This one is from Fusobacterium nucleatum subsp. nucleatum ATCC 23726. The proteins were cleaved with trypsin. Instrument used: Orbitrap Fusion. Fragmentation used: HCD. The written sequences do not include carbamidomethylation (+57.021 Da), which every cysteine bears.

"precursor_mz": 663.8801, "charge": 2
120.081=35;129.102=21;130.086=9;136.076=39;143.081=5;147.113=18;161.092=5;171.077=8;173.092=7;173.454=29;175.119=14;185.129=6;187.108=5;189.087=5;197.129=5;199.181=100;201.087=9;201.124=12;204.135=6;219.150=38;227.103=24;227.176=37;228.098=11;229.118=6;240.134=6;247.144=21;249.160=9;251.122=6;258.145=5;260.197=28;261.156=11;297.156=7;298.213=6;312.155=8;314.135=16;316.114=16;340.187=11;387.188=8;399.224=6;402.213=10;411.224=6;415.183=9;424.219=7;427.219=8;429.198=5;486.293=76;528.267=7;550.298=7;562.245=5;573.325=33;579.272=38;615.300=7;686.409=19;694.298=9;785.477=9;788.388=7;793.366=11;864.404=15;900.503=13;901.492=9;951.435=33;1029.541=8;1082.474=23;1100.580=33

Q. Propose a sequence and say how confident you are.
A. IIAEDVLSPEIK (almost certain)

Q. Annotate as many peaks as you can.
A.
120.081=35 ?;129.102=21 y1-H2O;130.086=9 y1-NH3;136.076=39 ?;143.081=5 ?;147.113=18 y1;161.092=5 ?;171.077=8 ?;173.092=7 ?;173.454=29 ?;175.119=14 ?;185.129=6 ?;187.108=5 ?;189.087=5 ?;197.129=5 ?;199.181=100 a2;201.087=9 ?;201.124=12 ?;204.135=6 ?;219.150=38 ?;227.103=24 ?;227.176=37 b2;228.098=11 ?;229.118=6 ?;240.134=6 ?;247.144=21 ?;249.160=9 ?;251.122=6 ?;258.145=5 ?;260.197=28 y2;261.156=11 ?;297.156=7 ?;298.213=6 b3;312.155=8 ?;314.135=16 int. SPE;316.114=16 int. AED;340.187=11 int. PEI;387.188=8 ?;399.224=6 ?;402.213=10 ?;411.224=6 ?;415.183=9 int. AEDV;424.219=7 ?;427.219=8 int. LSPE;429.198=5 int. IAED;486.293=76 y4;528.267=7 ?;550.298=7 ?;562.245=5 ?;573.325=33 y5;579.272=38 ?;615.300=7 ?;686.409=19 y6;694.298=9 ?;785.477=9 y7;788.388=7 ?;793.366=11 ?;864.404=15 ?;900.503=13 y8;901.492=9 ?;951.435=33 ?;1029.541=8 y9;1082.474=23 ?;1100.580=33 y10
Looks chimeric with: VFMSAVDCPFR [z=2] - y1 175.119, b2 247.144, y4 579.272, y5 694.298, y6 793.366, y7 864.404, y8 951.435, y9 1082.474